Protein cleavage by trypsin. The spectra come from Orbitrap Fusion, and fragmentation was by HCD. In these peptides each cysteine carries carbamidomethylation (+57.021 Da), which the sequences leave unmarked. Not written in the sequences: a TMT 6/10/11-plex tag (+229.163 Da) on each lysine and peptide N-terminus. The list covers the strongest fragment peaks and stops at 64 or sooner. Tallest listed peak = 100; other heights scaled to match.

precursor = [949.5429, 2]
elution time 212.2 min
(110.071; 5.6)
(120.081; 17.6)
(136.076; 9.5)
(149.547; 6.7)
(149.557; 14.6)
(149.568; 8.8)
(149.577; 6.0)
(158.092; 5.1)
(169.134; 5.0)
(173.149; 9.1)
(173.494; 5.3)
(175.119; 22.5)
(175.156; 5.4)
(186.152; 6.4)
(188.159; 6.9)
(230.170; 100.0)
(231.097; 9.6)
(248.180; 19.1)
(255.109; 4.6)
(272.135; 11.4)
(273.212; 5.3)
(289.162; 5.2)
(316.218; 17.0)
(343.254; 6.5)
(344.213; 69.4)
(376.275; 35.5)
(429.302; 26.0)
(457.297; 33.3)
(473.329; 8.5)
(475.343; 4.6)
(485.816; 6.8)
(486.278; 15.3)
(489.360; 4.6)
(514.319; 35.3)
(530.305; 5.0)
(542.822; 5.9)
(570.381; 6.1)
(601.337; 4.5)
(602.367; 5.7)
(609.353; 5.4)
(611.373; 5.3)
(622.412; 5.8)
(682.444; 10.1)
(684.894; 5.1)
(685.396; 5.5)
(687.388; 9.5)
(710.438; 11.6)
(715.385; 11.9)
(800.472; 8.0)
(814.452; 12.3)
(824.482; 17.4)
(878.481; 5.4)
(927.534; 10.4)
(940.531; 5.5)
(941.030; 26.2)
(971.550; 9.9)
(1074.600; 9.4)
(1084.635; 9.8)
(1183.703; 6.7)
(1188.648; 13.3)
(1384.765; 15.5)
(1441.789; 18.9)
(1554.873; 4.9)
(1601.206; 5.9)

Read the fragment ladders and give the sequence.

Converting the precursor at m/z 949.5429 (2+) to neutral mass gives 1897.071 Da.

Here is the y series, read from the C-terminus and starting from water plus a proton (19.018):
y1 175.119: +156.101 = R
y2 289.162: +114.043 = N
y? 530.305: +241.143 = a gap consistent with L/I + Q
y? 601.337: +71.032 = A
y? 715.385: +114.048 = N
y? 814.452: +99.067 = V
y? 927.534: +113.082 = L/I
y? 1074.600: +147.066 = F
y? 1188.648: +114.048 = N
y? 1384.765: +196.117 = a gap consistent with P + V
y? 1441.789: +57.024 = G
y? 1554.873: +113.084 = L/I
Taking the last y ion from MH+ leaves 343.21 = N with the terminal +229.16

b series | from N-terminus | start H+ (1.007):
b1 344.213: +343.206 = N with the terminal +229.16
b2 457.297: +113.084 = L/I
b3 514.319: +57.022 = G
b4 611.373: +97.054 = P
b5 710.438: +99.065 = V
b6 824.482: +114.044 = N
b7 971.550: +147.068 = F
b8 1084.635: +113.085 = L/I
b9 1183.703: +99.068 = V

These singly charged ions give only part of the sequence: NLGPVNFLVNA[241.143 Da]NR. Any L could be I.

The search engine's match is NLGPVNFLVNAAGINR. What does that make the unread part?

241.143 Da is AGI, whose residues add up to 241.143.
Calculated mass 1897.074 Da; observed 1897.071 Da.

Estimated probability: 0.99
Peaks accounted for: Imm-F (120.081), y1-NH3 (158.092), y1 (175.119), cleaved tag (230.170), y2-NH3 (272.135), y2 (289.162), a1 (316.218), b1 (344.213), a2 (429.302), b2 (457.297), b3 (514.319), y5 (530.305), y6 (601.337), b4 (611.373), a5 (682.444), b5 (710.438), y7 (715.385), y8 (814.452), b6 (824.482), y9 (927.534), parent-H2O^2 (940.531), parent-NH3^2 (941.030), b7 (971.550), y10 (1074.600), b8 (1084.635), b9 (1183.703), y11 (1188.648), y13 (1384.765), y14 (1441.789), y15 (1554.873)